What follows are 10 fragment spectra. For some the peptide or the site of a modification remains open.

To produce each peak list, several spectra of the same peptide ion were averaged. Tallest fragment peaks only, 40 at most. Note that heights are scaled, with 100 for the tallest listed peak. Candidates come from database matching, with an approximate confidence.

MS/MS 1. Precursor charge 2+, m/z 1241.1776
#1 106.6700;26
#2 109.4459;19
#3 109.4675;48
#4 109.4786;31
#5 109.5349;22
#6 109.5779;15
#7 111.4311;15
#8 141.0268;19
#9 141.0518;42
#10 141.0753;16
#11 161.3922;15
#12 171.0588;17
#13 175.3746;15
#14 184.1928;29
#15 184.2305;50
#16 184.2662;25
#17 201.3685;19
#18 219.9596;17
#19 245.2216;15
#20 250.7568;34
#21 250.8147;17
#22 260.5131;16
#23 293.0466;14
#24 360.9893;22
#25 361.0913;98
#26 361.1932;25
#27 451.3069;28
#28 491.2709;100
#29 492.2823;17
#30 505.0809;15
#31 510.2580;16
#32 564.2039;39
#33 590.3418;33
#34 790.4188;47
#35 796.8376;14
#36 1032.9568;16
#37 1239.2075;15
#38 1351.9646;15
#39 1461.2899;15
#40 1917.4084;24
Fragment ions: 491.2709 b2, 790.4188 b5, 590.3418 b3, 451.3069 y1, 492.2823 b2 isotope
Match: [iTRAQ8plex]-ADVAEVC[Carbamidomethyl]VQALQLEEAK[iTRAQ8plex]
Confidence: 90%
Matched intensity: 21%

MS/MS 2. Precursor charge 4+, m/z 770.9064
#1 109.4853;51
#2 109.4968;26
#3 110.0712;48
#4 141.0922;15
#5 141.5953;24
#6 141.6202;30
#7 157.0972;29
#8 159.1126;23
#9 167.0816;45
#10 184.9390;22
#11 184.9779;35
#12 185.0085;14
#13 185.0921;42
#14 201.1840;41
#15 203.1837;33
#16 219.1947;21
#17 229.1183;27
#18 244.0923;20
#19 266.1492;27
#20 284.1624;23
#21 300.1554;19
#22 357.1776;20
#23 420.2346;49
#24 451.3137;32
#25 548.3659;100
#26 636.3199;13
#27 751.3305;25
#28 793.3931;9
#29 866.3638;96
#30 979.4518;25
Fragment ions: 548.3659 y2, 866.3638 b5, 420.2346 b1, 110.0712 imm(H), 451.3137 y1, 266.1492 int. PSV-H2O, 979.4518 b6, 751.3305 b4, 284.1624 int. PSV, 357.1776 int. LNE, 300.1554 int. LDA, 636.3199 b3
Match: [iTRAQ8plex]-DSEDDLFPSVLDALNEIAFHPK[iTRAQ8plex]
Confidence: 90%
Matched intensity: 48%

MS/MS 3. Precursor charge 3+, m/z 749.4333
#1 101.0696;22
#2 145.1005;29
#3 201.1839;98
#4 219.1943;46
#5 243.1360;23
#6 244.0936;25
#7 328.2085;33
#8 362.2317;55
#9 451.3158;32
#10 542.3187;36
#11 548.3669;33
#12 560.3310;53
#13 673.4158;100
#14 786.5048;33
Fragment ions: 673.4158 b4, 362.2317 b1, 560.3310 b3, 542.3187 b3-H2O, 548.3669 y2, 786.5048 b5, 451.3158 y1, 244.0936 int. DQ, 243.1360 int. LE, 101.0696 imm(Q)
Match: [iTRAQ8plex]-GPTLLEALDQINEPK[iTRAQ8plex]
Confidence: 90%
Matched intensity: 67%

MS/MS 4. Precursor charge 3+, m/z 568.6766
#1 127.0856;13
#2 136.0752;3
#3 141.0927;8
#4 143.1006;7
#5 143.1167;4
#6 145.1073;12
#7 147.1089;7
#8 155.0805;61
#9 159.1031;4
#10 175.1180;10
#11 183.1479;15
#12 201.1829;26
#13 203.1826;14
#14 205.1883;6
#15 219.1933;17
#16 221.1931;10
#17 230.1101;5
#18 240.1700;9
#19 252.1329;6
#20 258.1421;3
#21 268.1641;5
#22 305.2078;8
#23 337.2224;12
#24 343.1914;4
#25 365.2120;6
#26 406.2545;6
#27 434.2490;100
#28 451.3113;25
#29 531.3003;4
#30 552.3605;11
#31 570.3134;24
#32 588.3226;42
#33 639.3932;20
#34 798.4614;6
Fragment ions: 434.2490 b1, 155.0805 int. PG, 588.3226 b3, 451.3113 y1, 570.3134 b3-H2O, 639.3932 y3, 127.0856 int. PG-CO, 552.3605 y2, 305.2078 tag ion, 798.4614 b5, 252.1329 int. PGP, 406.2545 a1, 365.2120 int. PGPL, 268.1641 int. GPL, 531.3003 b2, 258.1421 int. GIS
Match: [iTRAQ8plex]-EPGPLPGISTK[iTRAQ8plex]
Confidence: 99%
Matched intensity: 67%

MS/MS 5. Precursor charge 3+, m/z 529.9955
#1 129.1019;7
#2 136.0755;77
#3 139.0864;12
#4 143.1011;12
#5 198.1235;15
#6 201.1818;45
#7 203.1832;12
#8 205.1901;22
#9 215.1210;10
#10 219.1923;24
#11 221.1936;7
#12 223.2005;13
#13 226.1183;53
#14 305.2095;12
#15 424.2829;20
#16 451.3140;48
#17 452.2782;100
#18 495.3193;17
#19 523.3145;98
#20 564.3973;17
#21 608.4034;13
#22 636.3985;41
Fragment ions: 452.2782 b1, 523.3145 b2, 136.0755 imm(Y), 226.1183 int. PQ, 451.3140 y1, 636.3985 b3, 424.2829 a1, 564.3973 y2, 495.3193 a2, 198.1235 int. PQ-CO, 608.4034 a3, 305.2095 tag ion
Match: [iTRAQ8plex]-FALPQYLK[iTRAQ8plex]
Confidence: 99%
Matched intensity: 76%

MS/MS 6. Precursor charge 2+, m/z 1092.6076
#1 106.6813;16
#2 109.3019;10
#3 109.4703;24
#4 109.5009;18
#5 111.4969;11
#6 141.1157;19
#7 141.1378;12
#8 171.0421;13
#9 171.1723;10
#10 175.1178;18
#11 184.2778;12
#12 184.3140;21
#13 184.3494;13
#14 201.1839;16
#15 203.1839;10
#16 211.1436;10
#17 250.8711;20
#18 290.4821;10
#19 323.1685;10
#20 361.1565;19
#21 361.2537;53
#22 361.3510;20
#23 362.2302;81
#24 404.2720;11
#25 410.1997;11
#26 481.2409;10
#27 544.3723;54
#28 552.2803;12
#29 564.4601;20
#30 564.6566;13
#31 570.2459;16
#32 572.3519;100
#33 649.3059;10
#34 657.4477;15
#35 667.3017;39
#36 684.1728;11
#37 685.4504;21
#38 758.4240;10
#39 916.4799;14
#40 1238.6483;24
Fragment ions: 572.3519 b3, 362.2302 b1, 544.3723 a3, 1238.6483 y12, 685.4504 b4, 175.1178 y1, 570.2459 int. PQSAAD, 657.4477 a4, 916.4799 y9, 552.2803 int. PPQSAA, 410.1997 int. PPQS, 323.1685 int. PPQ, 481.2409 int. PPQSA, 758.4240 y7
Match: [iTRAQ8plex]-GPIIFNPPQSAADVAQVR
Confidence: 90%
Matched intensity: 47%

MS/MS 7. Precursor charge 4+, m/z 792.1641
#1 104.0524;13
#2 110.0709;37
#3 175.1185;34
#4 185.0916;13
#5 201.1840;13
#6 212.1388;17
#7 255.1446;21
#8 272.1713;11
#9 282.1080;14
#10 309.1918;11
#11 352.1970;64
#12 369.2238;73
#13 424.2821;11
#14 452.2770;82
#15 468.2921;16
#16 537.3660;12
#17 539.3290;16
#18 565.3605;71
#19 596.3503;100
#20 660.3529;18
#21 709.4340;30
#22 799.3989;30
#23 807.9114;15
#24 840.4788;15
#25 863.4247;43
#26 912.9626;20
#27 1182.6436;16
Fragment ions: 596.3503 y6, 452.2770 b1, 369.2238 y3, 565.3605 b2, 352.1970 y3-NH3, 863.4247 b12++, 110.0709 imm(H), 175.1185 y1, 799.3989 b11++, 709.4340 y7, 255.1446 y2-NH3, 912.9626 b13++, 660.3529 b9++, 468.2921 y4, 539.3290 y5, 1182.6436 b8, 840.4788 y8, 104.0524 imm(M), 185.0916 int. PS, 537.3660 a2, 424.2821 a1, 272.1713 y2
Match: [iTRAQ8plex]-FIPSNTFAHYDQVLDTTAMLGAVPPR
Confidence: 99%
Matched intensity: 91%

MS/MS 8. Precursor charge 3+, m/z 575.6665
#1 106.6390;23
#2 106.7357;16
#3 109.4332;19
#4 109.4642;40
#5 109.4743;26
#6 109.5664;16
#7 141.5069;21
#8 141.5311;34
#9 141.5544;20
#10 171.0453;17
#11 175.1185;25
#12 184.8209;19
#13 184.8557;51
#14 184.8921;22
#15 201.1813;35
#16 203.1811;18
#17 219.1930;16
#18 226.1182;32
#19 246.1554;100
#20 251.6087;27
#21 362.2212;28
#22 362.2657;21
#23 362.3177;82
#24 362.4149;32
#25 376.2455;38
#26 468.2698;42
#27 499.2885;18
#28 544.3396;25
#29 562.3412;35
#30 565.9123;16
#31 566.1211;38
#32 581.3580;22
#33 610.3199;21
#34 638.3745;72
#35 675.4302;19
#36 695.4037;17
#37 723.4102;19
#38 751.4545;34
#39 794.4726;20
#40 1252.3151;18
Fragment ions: 246.1554 y2, 638.3745 b3, 468.2698 b1, 751.4545 b4, 175.1185 y1, 581.3580 b2
Match: [iTRAQ8plex]-YIGLVATGITADAR
Confidence: 90%
Matched intensity: 25%

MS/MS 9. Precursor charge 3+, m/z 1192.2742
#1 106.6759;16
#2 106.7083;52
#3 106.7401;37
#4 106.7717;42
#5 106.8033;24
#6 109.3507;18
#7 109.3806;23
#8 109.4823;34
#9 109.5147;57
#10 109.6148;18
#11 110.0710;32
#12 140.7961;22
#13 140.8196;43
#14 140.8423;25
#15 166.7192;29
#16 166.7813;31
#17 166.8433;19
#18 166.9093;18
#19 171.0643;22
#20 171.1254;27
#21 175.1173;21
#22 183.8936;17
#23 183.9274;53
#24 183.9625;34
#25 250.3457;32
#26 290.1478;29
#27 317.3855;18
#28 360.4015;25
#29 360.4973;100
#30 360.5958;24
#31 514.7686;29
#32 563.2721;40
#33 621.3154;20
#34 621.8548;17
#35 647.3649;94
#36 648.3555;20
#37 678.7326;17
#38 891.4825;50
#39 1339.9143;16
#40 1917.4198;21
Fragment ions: 647.3649 b4, 891.4825 b6, 110.0710 imm(H), 514.7686 b7++, 290.1478 y2, 175.1173 y1, 621.3154 b9++, 648.3555 b10-NH3++
Match: [iTRAQ8plex]-GAVDPFHVNAVDTTGAGDSFVGALLNQIVDDR
Confidence: 60%

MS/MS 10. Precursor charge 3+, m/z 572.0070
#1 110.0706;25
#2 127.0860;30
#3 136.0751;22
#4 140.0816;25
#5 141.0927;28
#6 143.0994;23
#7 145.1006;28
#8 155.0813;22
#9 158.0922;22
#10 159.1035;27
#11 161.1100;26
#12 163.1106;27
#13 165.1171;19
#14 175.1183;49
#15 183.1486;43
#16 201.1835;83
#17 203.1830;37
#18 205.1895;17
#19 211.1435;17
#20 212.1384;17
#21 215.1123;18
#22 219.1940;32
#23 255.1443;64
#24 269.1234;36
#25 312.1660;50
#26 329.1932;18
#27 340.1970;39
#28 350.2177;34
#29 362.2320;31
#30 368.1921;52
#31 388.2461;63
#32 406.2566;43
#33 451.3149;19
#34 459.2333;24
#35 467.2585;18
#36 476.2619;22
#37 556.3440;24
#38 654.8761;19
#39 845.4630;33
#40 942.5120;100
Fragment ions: 942.5120 y10, 255.1443 y2-NH3, 368.1921 int. PGGGV, 312.1660 y3-NH3, 175.1183 y1, 406.2566 b1, 269.1234 int. PGGG, 845.4630 y9, 459.2333 y4-NH3, 476.2619 y4, 158.0922 y1-NH3, 654.8761 y13++, 329.1932 y3, 467.2585 int. PGGGVV
Match: [iTRAQ8plex]-TPLRPGGGVVFGPR
Confidence: 90%
Matched intensity: 42%

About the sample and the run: This one is from Arabidopsis thaliana. Peptides were fragmented with HCD.